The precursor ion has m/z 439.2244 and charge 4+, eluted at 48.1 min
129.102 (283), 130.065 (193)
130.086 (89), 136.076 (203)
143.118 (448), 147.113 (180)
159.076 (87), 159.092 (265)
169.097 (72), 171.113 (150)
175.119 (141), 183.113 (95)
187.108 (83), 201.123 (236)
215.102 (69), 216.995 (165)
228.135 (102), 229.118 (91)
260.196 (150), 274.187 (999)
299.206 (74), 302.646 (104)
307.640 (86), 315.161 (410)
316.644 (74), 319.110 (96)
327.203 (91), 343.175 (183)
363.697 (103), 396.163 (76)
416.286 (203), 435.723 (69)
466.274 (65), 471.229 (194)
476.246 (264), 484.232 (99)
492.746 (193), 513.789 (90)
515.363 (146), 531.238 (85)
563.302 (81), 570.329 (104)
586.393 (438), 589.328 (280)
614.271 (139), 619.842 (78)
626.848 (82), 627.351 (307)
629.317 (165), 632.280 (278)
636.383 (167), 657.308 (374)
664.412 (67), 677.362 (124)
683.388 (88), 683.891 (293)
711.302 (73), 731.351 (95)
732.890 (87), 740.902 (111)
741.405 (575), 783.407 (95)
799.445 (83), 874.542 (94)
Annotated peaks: 159.076 [a2]; 159.092 [W immonium]; 175.119 [y1]; 274.187 [y2]; 343.175 [b3]; 363.697 [y6++]; 396.163 [int(NSGH)]; 435.723 [y8++]; 471.229 [b4]; 476.246 [y4]; 484.232 [y9-NH3++]; 492.746 [y9++]; 589.328 [y5]; 629.317 [a5]; 657.308 [b5]; 783.407 [y7]
Ranking:
#1 DARQWLNSGHISDVR (99%)
Monoisotopic mass: 1752.8656 Da | Error: +1.7 ppm | Source protein: Protein phosphatase 1 regulatory subunit 12A (Ppp1r12a, Q9DBR7) | Location: 180-194 | Organism: Mus musculus | Neutral mass: 1752.868 Da | Order not shown by the fragments: D1-R3, S12-D13

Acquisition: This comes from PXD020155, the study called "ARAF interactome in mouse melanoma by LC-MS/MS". The sample was sourced from Mus musculus. Sample conditions: strain: NRAS-mutated mouse melanoma cells; material: cultured melanoma cells; medium: HAM F-12 with 10% fetal bovine serum; extract: anti-ARAF immunoprecipitation, on-bead tryptic digest. Proteins were digested with trypsin. Spectra were recorded on Q Exactive HF-X using HCD fragmentation.